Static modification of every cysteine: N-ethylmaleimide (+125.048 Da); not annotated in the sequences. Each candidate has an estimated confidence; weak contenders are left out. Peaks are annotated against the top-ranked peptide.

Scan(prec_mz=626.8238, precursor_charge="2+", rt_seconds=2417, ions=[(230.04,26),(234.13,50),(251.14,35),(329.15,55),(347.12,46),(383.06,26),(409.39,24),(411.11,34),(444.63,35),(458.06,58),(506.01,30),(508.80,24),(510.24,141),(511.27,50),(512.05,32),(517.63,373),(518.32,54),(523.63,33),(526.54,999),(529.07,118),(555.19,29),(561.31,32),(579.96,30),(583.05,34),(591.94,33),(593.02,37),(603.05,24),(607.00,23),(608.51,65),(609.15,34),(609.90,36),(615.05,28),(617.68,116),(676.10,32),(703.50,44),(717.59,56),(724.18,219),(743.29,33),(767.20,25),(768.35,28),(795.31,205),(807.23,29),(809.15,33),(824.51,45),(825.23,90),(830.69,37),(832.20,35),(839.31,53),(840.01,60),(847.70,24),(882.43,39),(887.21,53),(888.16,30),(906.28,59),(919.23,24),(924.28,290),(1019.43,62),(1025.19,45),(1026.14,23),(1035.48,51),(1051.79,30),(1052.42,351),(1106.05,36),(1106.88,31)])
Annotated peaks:
526.54	y9++
517.63	y9-H2O++
1052.42	y9
924.28	y8
724.18	y6
795.31	y7
510.24	y4
529.07	b5
617.68	precursor-H2O++
1019.43	b9
458.06	b4
1035.48	y9-NH3
234.13	y2
347.12	y3
743.29	b7
Sequence: TVQEAVDYLSK
Confidence: high, 99%
Also possible: none
Mods: none
Error: -1.3 ppm
Backbone bonds with an ion: 7 of 10
Precursor neutral mass: 1251.633 Da
Order not fixed by the main ion series: T1-V2, V6-D7, S10-K11

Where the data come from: Protein digestion was performed with trypsin. Note that the data were acquired on Orbitrap Fusion Lumos with CID fragmentation. MS2 resolution: low (0.5 m/z tolerance).